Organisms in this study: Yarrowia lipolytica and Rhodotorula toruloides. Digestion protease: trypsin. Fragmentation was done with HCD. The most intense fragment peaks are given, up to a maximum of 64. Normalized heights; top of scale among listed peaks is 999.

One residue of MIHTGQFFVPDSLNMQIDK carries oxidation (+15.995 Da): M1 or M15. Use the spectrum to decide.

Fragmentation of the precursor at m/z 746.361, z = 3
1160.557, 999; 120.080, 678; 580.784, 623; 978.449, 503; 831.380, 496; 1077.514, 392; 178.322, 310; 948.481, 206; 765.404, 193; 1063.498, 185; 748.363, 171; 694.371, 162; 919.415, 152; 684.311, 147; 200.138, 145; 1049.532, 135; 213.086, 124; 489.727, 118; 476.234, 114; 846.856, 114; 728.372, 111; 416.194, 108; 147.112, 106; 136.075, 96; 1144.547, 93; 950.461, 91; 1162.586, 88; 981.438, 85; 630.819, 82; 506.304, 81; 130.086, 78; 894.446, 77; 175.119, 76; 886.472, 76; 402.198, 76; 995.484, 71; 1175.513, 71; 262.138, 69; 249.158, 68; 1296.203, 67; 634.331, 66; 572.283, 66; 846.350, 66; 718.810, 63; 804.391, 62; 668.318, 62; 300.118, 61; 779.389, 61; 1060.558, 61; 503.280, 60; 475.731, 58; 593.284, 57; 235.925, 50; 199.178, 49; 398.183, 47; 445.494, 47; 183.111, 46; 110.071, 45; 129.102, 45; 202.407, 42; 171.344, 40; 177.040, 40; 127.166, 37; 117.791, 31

Evidence: y10 2+ at 580.784, b8 at 978.449 and y10 at 1160.557. Fits M1. Does not fit M15. The modification resides on M1; written in full, M[Oxidation]IHTGQFFVPDSLNMQIDK.

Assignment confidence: confident, 99%
Marked peaks:
y1: 147.112
y2: 262.138
y4: 503.280
y5: 634.331
y6: 748.363
y8: 948.481
y9: 1063.498
y10: 1160.557
y10 2+: 580.784
b3: 398.183
b6: 684.311
b7: 831.380
b7 2+: 416.194
b8: 978.449
b8 2+: 489.727
b9: 1077.514
y1-H2O: 129.102
y1-NH3: 130.086
PD internal: 213.086
PDS internal: 300.118
immonium H: 110.071
immonium F: 120.080